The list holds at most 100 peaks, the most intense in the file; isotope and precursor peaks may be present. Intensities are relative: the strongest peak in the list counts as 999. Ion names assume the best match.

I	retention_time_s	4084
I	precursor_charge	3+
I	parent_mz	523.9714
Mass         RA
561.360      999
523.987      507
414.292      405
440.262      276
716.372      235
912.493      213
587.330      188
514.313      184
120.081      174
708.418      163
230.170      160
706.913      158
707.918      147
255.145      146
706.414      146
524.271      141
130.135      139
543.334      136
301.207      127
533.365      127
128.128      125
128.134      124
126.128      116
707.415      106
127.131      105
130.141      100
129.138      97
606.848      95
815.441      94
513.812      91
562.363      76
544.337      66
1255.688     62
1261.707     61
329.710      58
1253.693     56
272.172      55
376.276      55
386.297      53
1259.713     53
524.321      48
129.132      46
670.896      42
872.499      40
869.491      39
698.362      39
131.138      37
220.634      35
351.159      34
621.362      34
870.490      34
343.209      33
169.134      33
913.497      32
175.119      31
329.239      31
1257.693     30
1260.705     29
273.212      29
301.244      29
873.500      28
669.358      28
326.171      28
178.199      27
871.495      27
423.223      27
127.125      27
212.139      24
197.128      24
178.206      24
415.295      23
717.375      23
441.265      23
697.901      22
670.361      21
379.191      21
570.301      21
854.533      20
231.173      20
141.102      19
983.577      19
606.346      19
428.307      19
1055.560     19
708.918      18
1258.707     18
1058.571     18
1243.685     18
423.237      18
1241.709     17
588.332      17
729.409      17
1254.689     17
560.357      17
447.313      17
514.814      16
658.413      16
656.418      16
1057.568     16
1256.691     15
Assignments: 175.119 -> y1 +R, 272.172 -> y2 +P, 343.209 -> y3 +A, 440.262 -> y4 +P, 220.634 -> y4^2, 587.330 -> y5 +F, 716.372 -> y6 +E, 815.441 -> y7 +V, 912.493 -> y8 +P, 301.207 -> b1 +[TMT6plex]-A, 414.292 -> b2 +L, 561.360 -> b3 +F, 658.413 -> b4 +P, 854.533 -> b6 +PV, 983.577 -> b7 +E, 255.145 -> y2-NH3, 423.237 -> y4-NH3, 570.301 -> y5-NH3, 698.362 -> y6-H2O, 273.212 -> a1, 386.297 -> a2, 533.365 -> a3, 169.134 -> internal PV-CO, 197.128 -> internal PV, 326.171 -> internal PVE, 423.223 -> internal PPVE, 120.081 -> imm F, 230.170 -> cleaved tag, 126.128 -> reporter ion, 127.125 -> reporter ion, 127.131 -> reporter ion, 128.128 -> reporter ion, 128.134 -> reporter ion, 129.132 -> reporter ion, 129.138 -> reporter ion, 130.135 -> reporter ion, 130.141 -> reporter ion, 131.138 -> reporter ion, 231.173 -> cleaved tag iso1, 415.295 -> b2 iso1, 441.265 -> y4 iso1, 562.363 -> b3 iso1, 588.332 -> y5 iso1, 717.375 -> y6 iso1, 913.497 -> y8 iso1
Proposed sequence: [TMT6plex]-ALFPPVEFPAPR
Confidence: very high
Precursor error: +0.4 ppm
Share of listed intensity explained: 60%
Bond coverage: 11 of 11
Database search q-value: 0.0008
Protein: Fatty acid synthase (Fasn, P19096)

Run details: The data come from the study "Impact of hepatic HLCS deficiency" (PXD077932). Sample organism: Mus musculus. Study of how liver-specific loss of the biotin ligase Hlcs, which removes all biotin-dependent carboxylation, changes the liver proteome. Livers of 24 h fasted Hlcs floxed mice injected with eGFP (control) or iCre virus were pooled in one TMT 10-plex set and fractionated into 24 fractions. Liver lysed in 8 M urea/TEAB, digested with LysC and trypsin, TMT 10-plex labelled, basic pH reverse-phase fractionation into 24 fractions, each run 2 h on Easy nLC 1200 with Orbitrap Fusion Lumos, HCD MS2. The proteins were cleaved with trypsin. Peptides were fragmented with HCD and the spectra were recorded on Orbitrap Fusion Lumos.